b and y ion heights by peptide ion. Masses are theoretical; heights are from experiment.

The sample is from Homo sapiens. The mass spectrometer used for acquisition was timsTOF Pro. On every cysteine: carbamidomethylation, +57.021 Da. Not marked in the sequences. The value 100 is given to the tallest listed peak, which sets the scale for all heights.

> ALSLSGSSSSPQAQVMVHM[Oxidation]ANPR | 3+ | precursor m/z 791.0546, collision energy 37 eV
272.160	100	b3
385.245	53	b4
472.277	47	b5
884.438	83	b18(2+)
950.444	90	y18(2+)
993.475	76	b20(2+)
993.960	78	y19(2+)
1050.496	54	b21(2+)
1050.502	78	y20(2+)
1150.560	68	y22(2+)

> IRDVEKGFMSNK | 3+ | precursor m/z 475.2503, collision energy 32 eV
261.156	68	y2
385.219	100	b3
479.228	36	y4
484.288	46	b4
613.330	32	b5
683.318	6	y6
741.425	32	b6
798.447	29	b7
945.515	29	b8
1039.524	6	y9

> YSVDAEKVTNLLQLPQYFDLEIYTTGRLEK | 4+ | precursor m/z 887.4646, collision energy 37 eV
545.341	7	y4
554.269	86	b10(2+)
610.812	47	b11(2+)
667.354	45	b12(2+)
703.410	61	y6
731.383	82	b13(2+)
787.925	48	b14(2+)
793.373	48	b7
804.457	39	y7
874.449	89	y14(2+)
892.441	65	b8
938.478	100	y15(2+)
967.521	38	y8
987.004	70	y16(2+)
1043.546	62	y17(2+)
1107.532	7	b10
1107.576	66	y18(2+)
1164.118	43	y19(2+)
1220.616	29	b11
1220.660	7	y20(2+)
1277.681	55	y21(2+)
1574.842	51	b14

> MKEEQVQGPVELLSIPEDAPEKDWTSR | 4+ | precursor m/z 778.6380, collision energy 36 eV
262.151	72	y2
518.228	47	b4
549.278	43	y4
563.782	74	b10(2+)
602.783	62	y10(2+)
628.303	75	b11(2+)
646.286	61	b5
664.305	22	y5
667.305	90	y11(2+)
684.845	52	b12(2+)
715.831	66	y12(2+)
745.355	45	b6
772.373	28	y13(2+)
784.903	40	b14(2+)
815.889	100	y14(2+)
872.431	52	y15(2+)
873.413	97	b7
928.973	77	y16(2+)
930.435	26	b8
993.494	45	y17(2+)
1018.495	8	y8
1126.556	37	b10
1204.559	46	y10
1333.602	17	y11
1368.683	33	b12
1430.655	6	y12

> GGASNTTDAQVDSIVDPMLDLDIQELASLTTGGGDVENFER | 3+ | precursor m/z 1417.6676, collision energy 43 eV
451.230	77	y3
694.315	100	y5
897.929	83	y17(2+)
903.380	58	b10
908.411	18	y7
1002.449	48	b11
1076.014	92	y20(2+)
1079.475	40	y10
1281.571	80	y12
1418.171	56	y26(2+)
1531.687	8	b16